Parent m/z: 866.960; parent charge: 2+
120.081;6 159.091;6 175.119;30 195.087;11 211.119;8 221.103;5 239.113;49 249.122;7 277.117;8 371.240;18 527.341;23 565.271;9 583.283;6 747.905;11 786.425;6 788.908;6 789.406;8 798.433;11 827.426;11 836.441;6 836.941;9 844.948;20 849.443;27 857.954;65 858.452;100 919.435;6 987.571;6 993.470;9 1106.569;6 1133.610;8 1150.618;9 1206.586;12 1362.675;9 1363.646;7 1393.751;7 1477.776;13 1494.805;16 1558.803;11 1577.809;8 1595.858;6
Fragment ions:
y1 +R	175.119
y3 +PV	371.240
y4 +R	527.341
y8	987.571
y12	1393.751
y13 +T	1494.805
y13²⁺	747.905
y14 +T	1595.858
y14²⁺	798.433
b2 +HT	239.113
b6	583.283
b11	1206.586
b12 +R	1362.675
b14 +PV	1558.803
y6-NH3	786.425
y9-NH3	1133.610
y13-NH3	1477.776
b2-H2O	221.103
b6-H2O	565.271
a2	211.119
prec-H2O²⁺	857.954
prec-NH3²⁺	858.452
int(FE-CO)	249.122
int(FE)	277.117
F immonium	120.081
Ranked matches: {"HTTGSVYAIFERPVR": "high, 99%"}
PTMs: none
Chemical formula: C78H121N23O22
Intensity explained: 75%
Bond coverage: 8 of 14
Order not fixed by the main ion series: G4-V6, A8-E11, P13-V14

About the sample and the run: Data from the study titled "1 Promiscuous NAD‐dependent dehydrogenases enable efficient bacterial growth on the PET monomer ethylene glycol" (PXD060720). Sample organism: Paracoccus denitrificans SD1. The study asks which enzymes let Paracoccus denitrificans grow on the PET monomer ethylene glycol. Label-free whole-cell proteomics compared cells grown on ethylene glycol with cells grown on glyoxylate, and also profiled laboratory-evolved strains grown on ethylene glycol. Recorded for this sample: material: cells. The digesting enzyme was trypsin. Data were collected with HCD fragmentation on Orbitrap Exploris 480.